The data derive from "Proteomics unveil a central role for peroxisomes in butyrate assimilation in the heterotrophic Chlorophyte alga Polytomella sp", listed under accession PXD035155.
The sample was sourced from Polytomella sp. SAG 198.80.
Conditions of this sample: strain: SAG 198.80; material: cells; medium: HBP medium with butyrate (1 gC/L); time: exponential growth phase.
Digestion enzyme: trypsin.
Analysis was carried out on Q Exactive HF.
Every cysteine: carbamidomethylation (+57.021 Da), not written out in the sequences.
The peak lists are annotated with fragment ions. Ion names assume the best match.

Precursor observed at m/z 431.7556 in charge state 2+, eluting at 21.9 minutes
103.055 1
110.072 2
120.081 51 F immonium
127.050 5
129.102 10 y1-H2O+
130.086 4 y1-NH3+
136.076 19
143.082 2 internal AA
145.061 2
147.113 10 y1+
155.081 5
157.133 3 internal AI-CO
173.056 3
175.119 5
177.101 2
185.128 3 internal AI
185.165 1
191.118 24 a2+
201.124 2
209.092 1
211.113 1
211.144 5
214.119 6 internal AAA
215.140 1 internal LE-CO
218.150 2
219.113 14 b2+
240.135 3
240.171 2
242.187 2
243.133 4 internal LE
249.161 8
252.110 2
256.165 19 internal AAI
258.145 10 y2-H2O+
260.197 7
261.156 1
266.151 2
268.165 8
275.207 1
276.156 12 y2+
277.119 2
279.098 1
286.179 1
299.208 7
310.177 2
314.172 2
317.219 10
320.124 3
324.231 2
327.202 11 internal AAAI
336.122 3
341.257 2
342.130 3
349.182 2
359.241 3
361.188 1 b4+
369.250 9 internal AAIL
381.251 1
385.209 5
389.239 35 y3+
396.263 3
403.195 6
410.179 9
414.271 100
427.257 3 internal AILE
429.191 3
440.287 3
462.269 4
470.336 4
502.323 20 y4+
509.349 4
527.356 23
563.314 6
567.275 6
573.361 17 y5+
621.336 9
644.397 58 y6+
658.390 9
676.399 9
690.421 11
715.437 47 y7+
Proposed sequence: FAAAILEK [99%]
Modifications: none; Share of listed intensity explained: 52%; Backbone bonds with an ion: 7 of 7; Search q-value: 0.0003; Protein: Isocitrate lyase (PPAR00522_LOCUS6381, A0A7S0YDB3); Residues: 59-66; Measured neutral mass: 861.497 Da; Stretches of unproven order: none
Probable co-eluting peptide: GDYIPGLK (2+), giving b2+ 173.06, y2+ 260.20, y3+ 317.22, b3+ 336.12, y4+ 414.27, y5+ 527.36, y6+ 690.42